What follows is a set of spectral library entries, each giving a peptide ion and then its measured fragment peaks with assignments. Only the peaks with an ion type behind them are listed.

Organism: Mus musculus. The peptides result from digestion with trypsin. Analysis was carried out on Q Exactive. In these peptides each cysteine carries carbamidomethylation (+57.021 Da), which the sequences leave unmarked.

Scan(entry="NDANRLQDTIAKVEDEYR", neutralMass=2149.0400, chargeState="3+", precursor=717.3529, mz=[136.08, 175.12, 200.14, 202.08, 230.08, 338.18, 455.22, 464.22, 467.22, 469.73, 505.25, 505.74, 506.23, 514.74, 582.25, 612.32, 711.29, 711.68, 720.39, 810.36, 812.40, 927.43, 938.46, 1009.49, 1028.48, 1113.56, 1141.55, 1212.59], rel=[20, 20, 34, 10, 20, 46, 20, 13, 30, 18, 19, 15, 14, 24, 22, 17, 57, 13, 12, 100, 17, 36, 52, 67, 40, 10, 25, 36], annotation=["immonium Y", "y1+", "AK internal", "a2+", "b2+", "y2+", "b8-H2O++", "b8++", "y3+", "y7++", "y8++", "b9-H2O++", "b9-NH3++", "b9++", "y4+", "y10++", "y5+", "precursor-NH3+++", "b13++", "y6+", "b7+", "b8+", "y7+", "y8+", "b9+", "a10+", "b10+", "b11+"])
How sure: confident, 99%

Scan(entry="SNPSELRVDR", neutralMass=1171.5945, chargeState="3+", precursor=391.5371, mz=[102.06, 112.09, 174.09, 175.12, 185.06, 202.08, 324.51, 329.70, 437.74, 477.26, 477.76, 486.26, 543.28, 770.41, 857.45], rel=[6, 7, 8, 56, 19, 24, 16, 20, 33, 7, 14, 100, 5, 4, 9], annotation=["immonium E", "immonium R-NH3", "a2+", "y1+", "b2-NH3+", "b2+", "y8+++", "y5++", "y7++", "y8-H2O++", "y8-NH3++", "y8++", "y9++", "y6-NH3+", "y7-NH3+"])
How sure: confident, 99%

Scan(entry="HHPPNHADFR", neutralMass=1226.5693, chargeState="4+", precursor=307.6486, mz=[110.07, 112.09, 120.08, 138.07, 158.09, 175.12, 212.10, 247.13, 275.12, 305.16, 322.19, 323.15, 380.18, 428.71, 437.21, 446.21, 508.25, 535.23, 645.31, 759.35], rel=[100, 5, 9, 42, 6, 28, 6, 13, 42, 5, 85, 6, 8, 14, 20, 5, 13, 5, 12, 6], annotation=["immonium H", "immonium R-NH3", "immonium F", "b2++", "y1-NH3+", "y1+", "PN internal", "a2+", "b2+", "y2-NH3+", "y2+", "NHA internal", "y6++", "y7++", "y3+", "HPPN internal", "y4+", "PNHAD internal", "y5+", "y6+"])
How sure: confident, 99%